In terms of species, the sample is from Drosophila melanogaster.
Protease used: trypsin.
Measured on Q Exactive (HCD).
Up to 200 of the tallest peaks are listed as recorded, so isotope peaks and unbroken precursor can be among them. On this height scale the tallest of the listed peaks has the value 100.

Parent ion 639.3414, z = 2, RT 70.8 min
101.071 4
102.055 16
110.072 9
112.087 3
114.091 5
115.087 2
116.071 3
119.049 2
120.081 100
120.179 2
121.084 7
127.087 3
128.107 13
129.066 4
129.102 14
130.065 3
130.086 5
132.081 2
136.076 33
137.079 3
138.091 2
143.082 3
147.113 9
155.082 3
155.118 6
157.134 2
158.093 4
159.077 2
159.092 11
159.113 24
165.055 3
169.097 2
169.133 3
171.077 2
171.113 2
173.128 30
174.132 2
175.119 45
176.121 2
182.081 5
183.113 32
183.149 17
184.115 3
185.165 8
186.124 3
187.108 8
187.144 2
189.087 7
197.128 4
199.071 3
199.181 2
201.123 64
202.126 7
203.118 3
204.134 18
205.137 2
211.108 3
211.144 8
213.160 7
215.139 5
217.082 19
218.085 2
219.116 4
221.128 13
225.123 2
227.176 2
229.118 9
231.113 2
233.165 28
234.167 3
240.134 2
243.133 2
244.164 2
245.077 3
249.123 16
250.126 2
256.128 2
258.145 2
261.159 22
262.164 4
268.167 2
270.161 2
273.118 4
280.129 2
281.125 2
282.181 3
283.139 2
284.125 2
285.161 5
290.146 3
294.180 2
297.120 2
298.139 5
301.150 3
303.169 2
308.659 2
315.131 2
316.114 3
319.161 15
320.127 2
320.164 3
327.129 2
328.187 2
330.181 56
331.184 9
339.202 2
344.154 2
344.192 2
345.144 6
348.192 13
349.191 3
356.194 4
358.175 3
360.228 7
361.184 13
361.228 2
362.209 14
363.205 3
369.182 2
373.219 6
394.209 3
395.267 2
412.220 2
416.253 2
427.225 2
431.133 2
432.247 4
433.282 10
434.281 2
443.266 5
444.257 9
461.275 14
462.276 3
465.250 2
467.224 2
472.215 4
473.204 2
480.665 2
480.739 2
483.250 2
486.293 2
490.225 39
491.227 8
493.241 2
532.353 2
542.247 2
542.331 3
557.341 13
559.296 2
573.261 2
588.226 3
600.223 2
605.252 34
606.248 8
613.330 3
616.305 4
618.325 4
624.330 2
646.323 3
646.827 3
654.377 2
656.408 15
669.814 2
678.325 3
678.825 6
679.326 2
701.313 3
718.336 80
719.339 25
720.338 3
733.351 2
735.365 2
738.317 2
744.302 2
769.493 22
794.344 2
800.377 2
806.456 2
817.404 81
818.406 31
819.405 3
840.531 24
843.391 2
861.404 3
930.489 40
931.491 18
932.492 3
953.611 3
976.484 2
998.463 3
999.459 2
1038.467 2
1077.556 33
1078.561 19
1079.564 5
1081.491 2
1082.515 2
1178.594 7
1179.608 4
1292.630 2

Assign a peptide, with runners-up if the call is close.
VTFLVLDEADR (firm, 99%)

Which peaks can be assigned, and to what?
120.081 F immonium, 817.404 y7, 718.336 y6, 201.123 b2, 330.181 b3-H2O, 175.119 y1, 930.489 y8, 490.225 y4, 605.252 y5, 1077.556 y9, 183.113 b2-H2O, 818.406 y7 13C, 173.128 a2, 233.165 FL-CO internal, 719.339 y6 13C, 261.159 FL internal, 217.082 DE-CO internal, 1078.561 y9 13C, 931.491 y8 13C, 102.055 E immonium, 249.123 TF internal, 461.275 b4, 362.209 TFL internal, 361.184 y3, 221.128 TF-CO internal, 348.192 b3, 433.282 a4, 331.184 b3-H2O 13C, 229.118 LD internal, 185.165 LV-CO internal, 491.227 y4 13C, 213.160 LV internal, 202.126 b2 13C, 1178.594 y10, 121.084 F immonium 13C, 360.228 FLV internal, 443.266 b4-H2O, 1079.564 y9 13C2, 273.118 y2-NH3, 262.164 FL internal 13C, 158.093 y1-NH3, 472.215 y4-H2O, 819.405 y7 13C2, 184.115 b2-H2O 13C, 932.492 y8 13C2, 701.313 y6-NH3, 462.276 b4 13C, 234.167 FL-CO internal 13C, 542.331 b5-H2O, 290.146 y2, 720.338 y6 13C2, 112.087 R-NH3 immonium, 316.114 DEA internal, 588.226 y5-NH3, 245.077 DE internal, 231.113 TF-H2O internal, 174.132 a2 13C, 176.121 y1 13C, 218.085 DE-CO internal 13C, 250.126 TF internal 13C, 344.154 y3-NH3, 800.377 y7-NH3, 328.187 VLD internal, 434.281 a4 13C, 361.228 FLV internal 13C

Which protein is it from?
ATP-dependent RNA helicase DDX42 (DmRH27, Q9VTC1), residues 417 to 427.